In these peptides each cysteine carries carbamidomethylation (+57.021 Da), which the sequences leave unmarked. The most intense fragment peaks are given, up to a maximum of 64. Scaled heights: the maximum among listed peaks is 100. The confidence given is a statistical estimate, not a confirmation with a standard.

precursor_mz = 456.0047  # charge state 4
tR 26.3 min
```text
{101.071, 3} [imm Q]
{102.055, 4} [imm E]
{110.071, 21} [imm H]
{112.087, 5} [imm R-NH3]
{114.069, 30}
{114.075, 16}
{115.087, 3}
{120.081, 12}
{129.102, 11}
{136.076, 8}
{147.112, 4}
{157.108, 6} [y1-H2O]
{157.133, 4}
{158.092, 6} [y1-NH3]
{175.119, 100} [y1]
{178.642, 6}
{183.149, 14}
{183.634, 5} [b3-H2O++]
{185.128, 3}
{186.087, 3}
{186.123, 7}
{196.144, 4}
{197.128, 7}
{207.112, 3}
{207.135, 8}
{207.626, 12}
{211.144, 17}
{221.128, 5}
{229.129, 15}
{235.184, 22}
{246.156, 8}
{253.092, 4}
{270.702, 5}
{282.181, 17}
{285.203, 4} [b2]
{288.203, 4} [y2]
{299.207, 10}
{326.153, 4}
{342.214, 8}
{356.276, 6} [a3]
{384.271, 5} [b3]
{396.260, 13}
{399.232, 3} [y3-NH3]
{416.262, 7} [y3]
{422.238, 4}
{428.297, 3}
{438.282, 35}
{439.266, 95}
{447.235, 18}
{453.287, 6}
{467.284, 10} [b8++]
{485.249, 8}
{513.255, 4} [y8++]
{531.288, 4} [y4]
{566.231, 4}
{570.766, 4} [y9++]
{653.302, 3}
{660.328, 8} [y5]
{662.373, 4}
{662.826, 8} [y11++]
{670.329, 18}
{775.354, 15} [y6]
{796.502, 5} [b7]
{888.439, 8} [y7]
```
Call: RKVLAIDHLN[+0.9840]EDQLR (confident)
PTMs: deamidation on N10
Theoretical neutral mass: 1819.9904 Da
Precursor mass error: -0.4 ppm
Bond coverage: 12 of 14
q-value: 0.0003
Protein match: Troponin T, cardiac muscle (TNNT2, P45379)
Location: 226-240
Neutral mass: 1819.990 Da
Residues whose order the peaks leave open: R1-K2, A5-I6

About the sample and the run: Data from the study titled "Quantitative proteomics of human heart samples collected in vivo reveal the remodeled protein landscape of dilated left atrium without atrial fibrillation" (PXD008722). Material from Homo sapiens was analysed. The sample: material: right atrium biopsy; clinical group: mitral valve regurgitation; fraction: 8. For digestion, trypsin was used. Measured on Q Exactive (HCD).